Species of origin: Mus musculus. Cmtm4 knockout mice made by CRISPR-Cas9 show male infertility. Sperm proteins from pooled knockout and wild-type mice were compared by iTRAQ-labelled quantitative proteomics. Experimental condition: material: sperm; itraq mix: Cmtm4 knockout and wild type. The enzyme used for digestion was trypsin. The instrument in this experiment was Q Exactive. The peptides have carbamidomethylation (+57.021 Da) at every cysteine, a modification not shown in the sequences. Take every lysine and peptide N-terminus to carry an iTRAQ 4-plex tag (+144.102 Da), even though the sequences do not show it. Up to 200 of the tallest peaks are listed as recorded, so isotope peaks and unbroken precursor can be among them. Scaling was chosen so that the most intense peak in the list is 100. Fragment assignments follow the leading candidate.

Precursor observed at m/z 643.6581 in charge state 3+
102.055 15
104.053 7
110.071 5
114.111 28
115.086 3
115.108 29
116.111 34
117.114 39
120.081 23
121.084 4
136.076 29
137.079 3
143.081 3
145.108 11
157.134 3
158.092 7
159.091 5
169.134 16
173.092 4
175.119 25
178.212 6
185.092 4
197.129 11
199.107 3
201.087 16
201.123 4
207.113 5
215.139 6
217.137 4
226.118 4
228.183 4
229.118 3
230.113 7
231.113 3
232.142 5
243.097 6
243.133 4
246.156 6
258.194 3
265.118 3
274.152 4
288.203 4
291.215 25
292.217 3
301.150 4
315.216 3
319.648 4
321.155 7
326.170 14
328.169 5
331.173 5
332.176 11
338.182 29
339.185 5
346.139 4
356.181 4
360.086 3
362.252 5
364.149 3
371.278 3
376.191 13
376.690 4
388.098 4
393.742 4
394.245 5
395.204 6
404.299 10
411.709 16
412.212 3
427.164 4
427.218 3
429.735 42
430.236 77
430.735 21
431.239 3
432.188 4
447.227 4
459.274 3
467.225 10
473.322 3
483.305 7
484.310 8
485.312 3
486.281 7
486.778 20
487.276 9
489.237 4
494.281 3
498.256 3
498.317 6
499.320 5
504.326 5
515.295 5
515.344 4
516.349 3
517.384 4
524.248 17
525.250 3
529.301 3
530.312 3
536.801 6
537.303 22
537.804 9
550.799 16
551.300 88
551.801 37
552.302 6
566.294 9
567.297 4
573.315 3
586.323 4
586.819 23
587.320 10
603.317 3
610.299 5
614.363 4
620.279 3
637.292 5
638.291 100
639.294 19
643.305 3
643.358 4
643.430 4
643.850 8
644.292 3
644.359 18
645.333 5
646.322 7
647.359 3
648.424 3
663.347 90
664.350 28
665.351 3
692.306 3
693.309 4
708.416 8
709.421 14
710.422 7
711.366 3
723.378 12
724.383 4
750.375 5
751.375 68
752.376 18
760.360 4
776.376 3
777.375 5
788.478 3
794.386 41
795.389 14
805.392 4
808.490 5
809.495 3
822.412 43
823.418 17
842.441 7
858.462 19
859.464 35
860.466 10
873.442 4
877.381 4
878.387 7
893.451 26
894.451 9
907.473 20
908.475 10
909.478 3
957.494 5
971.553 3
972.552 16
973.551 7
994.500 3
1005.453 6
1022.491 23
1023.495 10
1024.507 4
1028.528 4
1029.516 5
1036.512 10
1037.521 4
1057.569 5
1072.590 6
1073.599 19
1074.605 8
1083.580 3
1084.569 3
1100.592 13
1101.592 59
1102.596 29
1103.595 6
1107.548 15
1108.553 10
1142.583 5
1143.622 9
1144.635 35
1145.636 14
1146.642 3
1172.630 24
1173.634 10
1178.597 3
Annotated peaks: 102.06 (imm(E)); 104.05 (imm(M)); 114.11 (reporter); 115.11 (reporter); 116.11 (reporter); 117.11 (reporter); 136.08 (imm(Y)); 137.08 (imm(Y) isotope); 145.11 (whole tag); 158.09 (y1-NH3+); 175.12 (y1+); 232.14 (b1+); 321.16 (y2-NH3+); 326.17 (PVE internal); 328.17 (MPV internal); 332.18 (y5++); 338.18 (y2+); 339.19 (y2+ isotope); 395.20 (b2+); 467.23 (y3+); 489.24 (PVEY internal); 524.25 (b3+); 525.25 (b3+ isotope); 566.29 (y4+); 567.30 (y4+ isotope); 610.30 (a4+); 620.28 (b4-H2O+); 638.29 (b4+); 639.29 (b4+ isotope); 645.33 (y5-H2O+); 646.32 (y5-NH3+); 663.35 (y5+); 664.35 (y5+ isotope); 665.35 (y5+ 2nd isotope); 723.38 (a5+); 724.38 (a5+ isotope); 751.38 (b5+); 752.38 (b5+ isotope); 776.38 (y6-H2O+); 794.39 (y6+); 795.39 (y6+ isotope); 805.39 (b6-NH3+); 822.41 (b6+); 823.42 (b6+ isotope); 893.45 (b7+); 894.45 (b7+ isotope); 907.47 (y7+); 908.48 (y7+ isotope); 909.48 (y7+ 2nd isotope); 994.50 (a8+); 1022.49 (b8+); 1023.50 (b8+ isotope); 1024.51 (b8+ 2nd isotope); 1036.51 (y8+); 1037.52 (y8+ isotope); 1107.55 (y9+); 1108.55 (y9+ isotope); 1178.60 (y10+)
Assignment: SYENLAAEIMPVEYR - high
Formula: C83[13C]3H133N20[15N]O27S | Matched intensity: 44% | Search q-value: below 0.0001 | Protein: Protein Hook homolog 1 (Hook1, Q8BIL5) | Location: 450-464 | Measured neutral mass: 1927.952 Da | Stretches of unproven order: none